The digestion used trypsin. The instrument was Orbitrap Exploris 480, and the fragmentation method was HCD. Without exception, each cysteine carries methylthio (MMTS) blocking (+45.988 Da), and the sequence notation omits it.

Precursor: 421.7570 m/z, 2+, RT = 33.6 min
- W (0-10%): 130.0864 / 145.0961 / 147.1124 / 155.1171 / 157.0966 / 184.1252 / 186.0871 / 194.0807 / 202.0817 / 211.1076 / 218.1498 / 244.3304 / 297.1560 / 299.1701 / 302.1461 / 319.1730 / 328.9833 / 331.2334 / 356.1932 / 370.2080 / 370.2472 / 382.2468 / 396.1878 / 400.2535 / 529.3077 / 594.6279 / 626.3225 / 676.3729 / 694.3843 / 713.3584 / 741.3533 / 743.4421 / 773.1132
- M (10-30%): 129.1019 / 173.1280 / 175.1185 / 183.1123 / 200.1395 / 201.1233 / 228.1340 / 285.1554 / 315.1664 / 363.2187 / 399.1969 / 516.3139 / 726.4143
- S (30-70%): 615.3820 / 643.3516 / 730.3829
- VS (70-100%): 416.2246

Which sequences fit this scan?
VQVGQIAK
Certainty: almost certain, 99%

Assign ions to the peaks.
  615.3820 y6+
  228.1340 b2+
  285.1554 internal QVG
  516.3139 y5+
  200.1395 a2+
  129.1019 y1-H2O+
  726.4143 y7-NH3+
  201.1233 y2-NH3+
  211.1076 b2-NH3+
  218.1498 y2+
  147.1124 y1+
  130.0864 y1-NH3+
  331.2334 y3+
  743.4421 y7+
  299.1701 internal GQI
  370.2080 internal GQIA
Probable co-eluting peptide: LSNIPGSR/2 at m/z 422.24, with y1+ 175.1185, b3+ 315.1664, y3+ 319.1730, y4+ 416.2246, y5+ 529.3077, y6+ 643.3516, y7+ 730.3829